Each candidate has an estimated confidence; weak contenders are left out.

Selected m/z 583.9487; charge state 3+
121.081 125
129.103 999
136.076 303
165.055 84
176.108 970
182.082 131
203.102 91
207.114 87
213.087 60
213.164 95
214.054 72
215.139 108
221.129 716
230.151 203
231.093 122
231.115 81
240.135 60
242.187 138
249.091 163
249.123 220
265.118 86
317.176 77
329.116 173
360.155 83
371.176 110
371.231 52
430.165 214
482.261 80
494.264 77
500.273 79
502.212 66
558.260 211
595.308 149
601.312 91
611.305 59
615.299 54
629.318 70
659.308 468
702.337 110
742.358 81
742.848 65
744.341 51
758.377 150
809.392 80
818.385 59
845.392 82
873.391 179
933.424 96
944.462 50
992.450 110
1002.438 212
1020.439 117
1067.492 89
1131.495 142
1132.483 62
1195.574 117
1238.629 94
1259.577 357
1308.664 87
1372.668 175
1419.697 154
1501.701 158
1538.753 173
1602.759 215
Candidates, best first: {"FTELKEEDVTKTM(ox)Y": "near certain"}
Modified residues: oxidation on M13; Mass error: +3.7 ppm; Matched intensity: 56%; Bond coverage: 12 of 13; Protein's organism: Homo sapiens; Measured neutral mass: 1748.824 Da
Annotation:
121.081 125 ?
129.103 999 ?
136.076 303 Y immonium
165.055 84 ?
176.108 970 ?
182.082 131 y1
203.102 91 ?
207.114 87 ?
213.087 60 ?
213.164 95 ?
214.054 72 ?
215.139 108 ?
221.129 716 a2
230.151 203 TK internal
231.093 122 ?
231.115 81 b2-H2O
240.135 60 ?
242.187 138 LK internal
249.091 163 TM(ox) internal
249.123 220 b2
265.118 86 y2-CH4SO
317.176 77 ?
329.116 173 y2
360.155 83 b3-H2O
371.176 110 y6-NH3++
371.231 52 ELK internal
430.165 214 y3
482.261 80 ?
494.264 77 y4-CH4SO
500.273 79 ELKE internal
502.212 66 KEED internal
558.260 211 y4
595.308 149 y5-CH4SO
601.312 91 ?
611.305 59 ?
615.299 54 ?
629.318 70 ?
659.308 468 y5
702.337 110 ?
742.358 81 y12-H2O++
742.848 65 y12-NH3++
744.341 51 ?
758.377 150 y6
809.392 80 ?
818.385 59 ?
845.392 82 ?
873.391 179 ?
933.424 96 ?
944.462 50 ?
992.450 110 b8
1002.438 212 y8
1020.439 117 ?
1067.492 89 y9-CH4SO
1131.495 142 y9
1132.483 62 ?
1195.574 117 ?
1238.629 94 ?
1259.577 357 y10
1308.664 87 y11-CH4SO
1372.668 175 y11
1419.697 154 ?
1501.701 158 y12
1538.753 173 y13-CH4SO
1602.759 215 y13

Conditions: Sample origin: Homo sapiens. Sample details: extract: MHC class I immunoprecipitated peptides. Take into account that no protease digestion was applied to these peptides. Run on orbitrap.